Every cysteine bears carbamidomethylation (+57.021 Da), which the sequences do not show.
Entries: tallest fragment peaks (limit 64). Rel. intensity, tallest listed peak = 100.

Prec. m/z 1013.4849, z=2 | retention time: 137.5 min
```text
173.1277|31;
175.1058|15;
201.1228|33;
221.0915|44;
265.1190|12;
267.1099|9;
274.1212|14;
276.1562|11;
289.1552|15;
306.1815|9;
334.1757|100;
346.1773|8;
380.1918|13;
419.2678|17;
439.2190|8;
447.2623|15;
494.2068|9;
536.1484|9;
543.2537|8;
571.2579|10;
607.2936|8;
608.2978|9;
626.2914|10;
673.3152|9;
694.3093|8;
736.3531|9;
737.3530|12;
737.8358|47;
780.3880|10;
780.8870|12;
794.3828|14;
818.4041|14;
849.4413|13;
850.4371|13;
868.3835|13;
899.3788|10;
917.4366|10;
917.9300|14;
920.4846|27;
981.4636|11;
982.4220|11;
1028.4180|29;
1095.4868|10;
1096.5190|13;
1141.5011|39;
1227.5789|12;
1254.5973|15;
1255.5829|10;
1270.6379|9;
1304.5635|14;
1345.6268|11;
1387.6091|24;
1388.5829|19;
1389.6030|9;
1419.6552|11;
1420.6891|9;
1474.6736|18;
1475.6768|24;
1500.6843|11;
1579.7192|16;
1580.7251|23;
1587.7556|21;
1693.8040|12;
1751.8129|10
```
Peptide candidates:
  YGIICMEDLIHEIYTVG	confident, 99%
Mods: only the fixed ones
Molecular formula: C91H140N20O28S2
Calculated mass: 2024.9587 Da
Mass error: -1.7 ppm
Explained intensity: 48%
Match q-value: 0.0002
Observed mass: 2024.955 Da
Stretches of unproven order: Y1-G2, M6-L9, V16-G17
Explained peaks:
```text
173.1277|31 n/a;
175.1058|15 y2;
201.1228|33 n/a;
221.0915|44 b2;
265.1190|12 n/a;
267.1099|9 n/a;
274.1212|14 n/a;
276.1562|11 y3;
289.1552|15 n/a;
306.1815|9 a3;
334.1757|100 b3;
346.1773|8 n/a;
380.1918|13 internal IHE;
419.2678|17 a4;
439.2190|8 y4;
447.2623|15 b4;
494.2068|9 n/a;
536.1484|9 internal CMED;
543.2537|8 internal HEIY;
571.2579|10 n/a;
607.2936|8 b5;
608.2978|9 n/a;
626.2914|10 n/a;
673.3152|9 b11^2;
694.3093|8 n/a;
736.3531|9 n/a;
737.3530|12 n/a;
737.8358|47 b12^2;
780.3880|10 n/a;
780.8870|12 n/a;
794.3828|14 b13^2;
818.4041|14 y7;
849.4413|13 n/a;
850.4371|13 n/a;
868.3835|13 n/a;
899.3788|10 n/a;
917.4366|10 b15-H2O^2;
917.9300|14 b15-H2O^2 isotope;
920.4846|27 n/a;
981.4636|11 n/a;
982.4220|11 n/a;
1028.4180|29 n/a;
1095.4868|10 b9;
1096.5190|13 n/a;
1141.5011|39 n/a;
1227.5789|12 n/a;
1254.5973|15 n/a;
1255.5829|10 n/a;
1270.6379|9 y11-H2O;
1304.5635|14 n/a;
1345.6268|11 b11;
1387.6091|24 n/a;
1388.5829|19 n/a;
1389.6030|9 n/a;
1419.6552|11 n/a;
1420.6891|9 n/a;
1474.6736|18 b12;
1475.6768|24 b12 isotope;
1500.6843|11 n/a;
1579.7192|16 y13;
1580.7251|23 y13 isotope;
1587.7556|21 b13;
1693.8040|12 n/a;
1751.8129|10 n/a
```

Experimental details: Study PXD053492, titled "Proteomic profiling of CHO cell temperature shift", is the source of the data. The specimen is from Cricetulus griseus. Experimental condition: strain: CHO-K1 (monoclonal antibody producing); material: cells; medium: SFM-II; treatment: temperature shift to 31 °C. The digestion used trypsin. Spectra from Orbitrap Eclipse, fragmentation method HCD.